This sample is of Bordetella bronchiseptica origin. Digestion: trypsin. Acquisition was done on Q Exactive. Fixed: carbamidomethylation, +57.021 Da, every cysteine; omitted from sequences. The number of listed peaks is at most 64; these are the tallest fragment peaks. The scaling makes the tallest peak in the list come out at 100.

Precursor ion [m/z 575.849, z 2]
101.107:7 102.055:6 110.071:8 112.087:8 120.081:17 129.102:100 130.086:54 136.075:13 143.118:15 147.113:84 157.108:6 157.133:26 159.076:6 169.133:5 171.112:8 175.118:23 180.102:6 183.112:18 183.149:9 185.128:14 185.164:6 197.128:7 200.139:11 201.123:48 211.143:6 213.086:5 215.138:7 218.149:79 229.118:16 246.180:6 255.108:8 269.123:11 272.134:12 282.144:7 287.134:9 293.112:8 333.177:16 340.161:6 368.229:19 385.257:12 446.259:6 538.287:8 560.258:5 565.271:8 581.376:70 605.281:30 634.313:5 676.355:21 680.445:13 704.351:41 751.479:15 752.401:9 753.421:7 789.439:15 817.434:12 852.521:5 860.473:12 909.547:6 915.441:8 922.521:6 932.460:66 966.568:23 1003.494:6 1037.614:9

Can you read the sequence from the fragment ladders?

Since the precursor at m/z 575.849 has charge 2+, its neutral mass is 1149.683 Da.

Start at 19.018 (water plus a proton) and follow the y series from the C-terminus:
y1 175.118: +156.100 = R
y3 385.257: +210.139 = possibly L/I + P
y5 581.376: +196.119 = possibly P + V
y6 680.445: +99.069 = V
y7 751.479: +71.034 = A
y8 852.521: +101.042 = T
y9 909.547: +57.026 = G
y10 966.568: +57.021 = G
y11 1037.614: +71.046 = A
Intact peptide (MH+) less the final y ion: 113.08 = L/I

Sequence with mass gaps: LAGGTAV<gap 196.119><gap 210.139>R. Leu and Ile weigh the same, so both are written L.

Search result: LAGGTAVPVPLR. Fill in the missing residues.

The gap of 196.119 is PV, calculated 196.121.
The gap of 210.139 is PL, calculated 210.137.
Its calculated mass is 1149.687 Da, and the precursor gives 1149.683.

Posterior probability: 99%
Ion assignments:
- Imm-R-NH3, 112.087
- y1-H2O, 157.108
- a2, 157.133
- y1, 175.118
- b2, 185.128
- int AGGT, 287.134
- y3-NH3, 368.229
- y3, 385.257
- y5, 581.376
- y6, 680.445
- y7, 751.479
- y8, 852.521
- y9, 909.547
- y10, 966.568
- y11, 1037.614
Further peaks fit a co-eluting peptide: RDWFVIDAK, 2+, precursor 575.30. Ions: y1 147.113, y2 218.149, b2 272.134, y3 333.177, y4 446.259, b4 605.281, b5 704.351, b6 817.434, b7 932.460, b8 1003.494